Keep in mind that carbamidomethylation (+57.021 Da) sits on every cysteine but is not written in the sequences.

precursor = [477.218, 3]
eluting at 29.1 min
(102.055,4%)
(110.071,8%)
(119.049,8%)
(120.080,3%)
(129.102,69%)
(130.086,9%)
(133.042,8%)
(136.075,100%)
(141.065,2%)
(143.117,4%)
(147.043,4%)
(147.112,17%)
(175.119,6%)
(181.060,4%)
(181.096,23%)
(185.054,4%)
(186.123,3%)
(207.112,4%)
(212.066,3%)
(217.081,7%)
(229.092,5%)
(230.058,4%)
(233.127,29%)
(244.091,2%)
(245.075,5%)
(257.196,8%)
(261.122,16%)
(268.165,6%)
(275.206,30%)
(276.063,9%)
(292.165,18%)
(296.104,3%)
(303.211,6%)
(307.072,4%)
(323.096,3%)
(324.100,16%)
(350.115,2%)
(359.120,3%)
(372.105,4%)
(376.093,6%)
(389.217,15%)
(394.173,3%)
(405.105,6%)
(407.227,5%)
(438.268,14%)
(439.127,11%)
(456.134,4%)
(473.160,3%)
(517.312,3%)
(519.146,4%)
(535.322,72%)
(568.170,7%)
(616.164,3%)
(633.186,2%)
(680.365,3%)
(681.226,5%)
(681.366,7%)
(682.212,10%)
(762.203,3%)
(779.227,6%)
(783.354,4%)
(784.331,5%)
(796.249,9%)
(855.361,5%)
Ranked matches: {"YCDENNVPYKK": "99%"}
PTMs: only the fixed ones
Formula: C62H92N16O21S
Calculated mass: 1428.6344 Da
Backbone bonds with an ion: 9 of 10
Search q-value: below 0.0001
Protein: L-2-hydroxyglutarate dehydrogenase, mitochondrial (MEDL_41068, A0A8S3TBA5)
Residues: 63-73
Species: Mytilus edulis
Precursor neutral mass: 1428.632 Da
Order taken from the database: Y1-C2
Fragment annotation: {"147.112": "y1+", "275.206": "y2+", "438.268": "y3+", "535.322": "y4+", "268.165": "y4++", "324.100": "b2+", "439.127": "b3+", "568.170": "b4+", "682.212": "b5+", "796.249": "b6+", "129.102": "y1-H2O+", "130.086": "y1-NH3+", "257.196": "y2-H2O+", "517.312": "y4-H2O+", "779.227": "b6-NH3+", "296.104": "a2+", "217.081": "internal DE-CO", "229.092": "internal NN", "233.127": "internal PY-CO", "244.091": "internal EN", "245.075": "internal DE", "261.122": "internal PY", "276.063": "internal CD", "292.165": "internal YK", "359.120": "internal DEN", "389.217": "internal PYK", "405.105": "internal CDE", "473.160": "internal DENN", "519.146": "internal CDEN", "102.055": "E immonium", "133.042": "C(cam) immonium", "136.075": "Y immonium"}

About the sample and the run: Sample: Mytilus edulis. Protease: trypsin. Spectrometer: Q Exactive.